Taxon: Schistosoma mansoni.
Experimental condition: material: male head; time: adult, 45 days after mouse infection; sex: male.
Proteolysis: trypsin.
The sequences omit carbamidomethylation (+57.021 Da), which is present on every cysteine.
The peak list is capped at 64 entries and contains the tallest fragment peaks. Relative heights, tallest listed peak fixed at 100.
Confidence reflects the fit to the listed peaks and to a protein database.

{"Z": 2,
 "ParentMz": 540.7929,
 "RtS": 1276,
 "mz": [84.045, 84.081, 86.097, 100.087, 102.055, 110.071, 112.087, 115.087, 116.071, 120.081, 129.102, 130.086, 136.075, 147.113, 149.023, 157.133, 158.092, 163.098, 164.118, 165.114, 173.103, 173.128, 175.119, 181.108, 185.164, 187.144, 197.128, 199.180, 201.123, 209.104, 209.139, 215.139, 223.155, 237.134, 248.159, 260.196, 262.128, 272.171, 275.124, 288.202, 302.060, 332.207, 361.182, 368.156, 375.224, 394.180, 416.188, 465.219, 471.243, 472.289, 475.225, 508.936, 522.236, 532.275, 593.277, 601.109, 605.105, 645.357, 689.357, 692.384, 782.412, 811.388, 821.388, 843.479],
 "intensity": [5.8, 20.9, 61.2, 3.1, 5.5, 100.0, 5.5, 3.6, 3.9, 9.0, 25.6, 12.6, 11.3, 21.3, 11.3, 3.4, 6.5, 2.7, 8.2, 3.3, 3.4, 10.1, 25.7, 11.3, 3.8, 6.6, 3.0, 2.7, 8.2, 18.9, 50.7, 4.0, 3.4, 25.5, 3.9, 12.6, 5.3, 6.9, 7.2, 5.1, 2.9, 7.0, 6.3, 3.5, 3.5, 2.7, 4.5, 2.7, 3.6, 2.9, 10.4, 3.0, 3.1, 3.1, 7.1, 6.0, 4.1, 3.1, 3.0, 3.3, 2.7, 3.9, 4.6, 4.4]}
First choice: HAANAGAIDLK [almost certain]
Formula: C46H77N15O15
Calculated mass: 1079.5724 Da
Mass error: -1.0 ppm
Intensity explained: 49%
Bonds covered: 8 of 10
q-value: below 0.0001
Ion assignments: 110.07 immonium H | 86.10 immonium L/I | 129.10 y1-H2O | 147.11 y1 | 84.08 immonium K-NH3 | 209.10 b2 | 130.09 y1-NH3 | 260.20 y2 | 181.11 a2 | 593.28 b7 | 262.13 b3-H2O | 821.39 b9 | 375.22 y3 | 532.28 prec-NH3++ | 522.24 b6 | 394.18 b4 | 465.22 b5